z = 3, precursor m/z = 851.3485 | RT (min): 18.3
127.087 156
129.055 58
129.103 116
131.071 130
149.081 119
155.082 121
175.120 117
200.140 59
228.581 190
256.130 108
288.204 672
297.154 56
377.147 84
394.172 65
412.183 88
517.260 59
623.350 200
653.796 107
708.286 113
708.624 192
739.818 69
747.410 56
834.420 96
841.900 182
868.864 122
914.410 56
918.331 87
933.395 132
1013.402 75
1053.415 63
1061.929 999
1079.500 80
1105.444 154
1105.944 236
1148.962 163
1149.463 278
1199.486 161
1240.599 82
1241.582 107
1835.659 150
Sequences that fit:
* GPTSSPC(+57.02)EEEGDEGEEDRTSDLR (0.99)
PTMs: carbamidomethylation on C7
Theoretical neutral mass: 2551.0252 Da
Explained intensity: 63%
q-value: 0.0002
Protein match: Zinc finger CCCH domain-containing protein 18 (ZC3H18, Q86VM9)
Taxon: Homo sapiens
Observed mass: 2551.024 Da
Residues whose order the peaks leave open: G1-P2, G11-D12, E13-D17, R18-D21
Ions assigned: 175.120 (y1); 288.204 (y2); 747.410 (y6); 653.796 (y11²⁺); 739.818 (y13²⁺); 868.864 (y15²⁺); 933.395 (y16²⁺); 1013.402 (y17²⁺); 1061.929 (y18²⁺); 1105.444 (y19²⁺); 1148.962 (y20²⁺); 1199.486 (y21²⁺); 155.082 (b2); 256.130 (b3); 1053.415 (y18-NH3²⁺); 412.183 (b5-H2O); 127.087 (a2); 1105.944 (y19²⁺ isotope); 1149.463 (y20²⁺ isotope)

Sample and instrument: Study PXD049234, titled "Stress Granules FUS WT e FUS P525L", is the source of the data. Species sampled: Homo sapiens. Recorded for this sample: material: stress granule immunoprecipitate; genotype: FUS P525L; treatment: anti-GFP pull-down (GFP-G3BP1); stress: sodium arsenite 0.5 mM. For digestion, trypsin was used. Fragmentation was carried out by HCD, with Orbitrap Exploris 480 as the instrument.